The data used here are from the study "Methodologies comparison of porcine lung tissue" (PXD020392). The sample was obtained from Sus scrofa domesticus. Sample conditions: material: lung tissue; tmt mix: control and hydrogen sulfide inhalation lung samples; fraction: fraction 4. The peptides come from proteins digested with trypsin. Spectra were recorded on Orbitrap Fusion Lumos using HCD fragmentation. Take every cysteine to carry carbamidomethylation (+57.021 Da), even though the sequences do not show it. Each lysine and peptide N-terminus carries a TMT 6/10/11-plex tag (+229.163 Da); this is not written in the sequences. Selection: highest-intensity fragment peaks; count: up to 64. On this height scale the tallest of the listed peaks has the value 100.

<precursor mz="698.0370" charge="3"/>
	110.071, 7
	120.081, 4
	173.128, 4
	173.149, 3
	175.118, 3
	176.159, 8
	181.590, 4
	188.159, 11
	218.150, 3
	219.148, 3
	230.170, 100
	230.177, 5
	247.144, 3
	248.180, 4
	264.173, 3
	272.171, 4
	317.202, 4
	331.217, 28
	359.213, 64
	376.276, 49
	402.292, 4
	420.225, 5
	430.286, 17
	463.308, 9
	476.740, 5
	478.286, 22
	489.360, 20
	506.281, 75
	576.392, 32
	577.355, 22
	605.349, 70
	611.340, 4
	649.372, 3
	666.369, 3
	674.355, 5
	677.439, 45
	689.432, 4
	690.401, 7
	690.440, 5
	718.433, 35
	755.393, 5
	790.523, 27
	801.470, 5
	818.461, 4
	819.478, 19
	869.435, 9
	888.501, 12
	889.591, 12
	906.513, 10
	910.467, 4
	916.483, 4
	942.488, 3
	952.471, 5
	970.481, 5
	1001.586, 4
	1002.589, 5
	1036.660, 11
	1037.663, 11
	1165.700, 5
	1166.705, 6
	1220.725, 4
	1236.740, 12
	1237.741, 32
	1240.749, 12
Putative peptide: FSFSGNTLVSSSADSK (90%)
Modified residues: only the fixed ones
Molecular formula: C86[13C]8H148N20[15N]2O31
Precursor mass error: +0.1 ppm
Share of listed intensity explained: 21%
Cleavages seen: 8 of 15
Precursor neutral mass: 2091.089 Da
Residues whose order the peaks leave open: F1-F3, S4-G5, L8-V9, A13-D14
Interpreted peaks: 230.170 cleaved tag, 376.276 y1, 869.435 b6, 463.308 y2, 755.393 b5, 970.481 b7, 952.471 b7-18, 611.340 b3, 910.467 y7, 120.081 imm F, 649.372 y4, 942.488 a7